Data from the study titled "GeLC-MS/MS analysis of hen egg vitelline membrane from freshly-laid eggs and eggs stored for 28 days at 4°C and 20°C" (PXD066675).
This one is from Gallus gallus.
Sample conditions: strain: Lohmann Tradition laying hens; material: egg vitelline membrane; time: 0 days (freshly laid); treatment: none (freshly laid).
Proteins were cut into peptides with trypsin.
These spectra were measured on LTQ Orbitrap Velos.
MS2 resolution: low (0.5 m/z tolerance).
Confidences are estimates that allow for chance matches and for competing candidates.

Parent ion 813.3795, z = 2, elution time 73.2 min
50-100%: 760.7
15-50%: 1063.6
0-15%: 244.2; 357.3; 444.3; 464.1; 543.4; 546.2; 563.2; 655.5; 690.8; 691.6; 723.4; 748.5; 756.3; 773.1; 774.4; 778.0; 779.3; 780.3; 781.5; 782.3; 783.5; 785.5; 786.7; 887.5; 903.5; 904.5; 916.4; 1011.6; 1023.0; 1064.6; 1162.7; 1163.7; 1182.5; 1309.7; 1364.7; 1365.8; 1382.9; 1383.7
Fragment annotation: 244.2 = y2 +PK, 357.3 = y3 +I, 444.3 = y4 +S, 543.4 = y5 +V, 903.5 = y8 +C(+57.02)SL, 1063.6 = y9 +C(+57.02), 1162.7 = y10 +V, 1309.7 = y11 +M(+15.99), 655.5 = y11++, 690.8 = y12++ +A, 464.1 = b4, 563.2 = b5 +V, 723.4 = b6 +C(+57.02), 1182.5 = b10, 546.2 = b5-NH3, 1364.7 = b12-H2O, 904.5 = y8 isotope, 1064.6 = y9 isotope, 1163.7 = y10 isotope, 1365.8 = b12-H2O isotope
Possible sequences:
* MNAM(+15.99)VC(+57.02)C(+57.02)SLVSIPK	0.98
Molecular formula: C66H116N18O21S4; Share of listed intensity explained: 42%; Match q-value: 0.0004; From protein: Chicken beta-microseminoprotein-like 3 (A0A8M0FGD4); Residues: 37-50; Taxon: Gallus gallus; Neutral mass: 1624.744 Da; Residues whose order the peaks leave open: M1-N2, C7-L9, P13-K14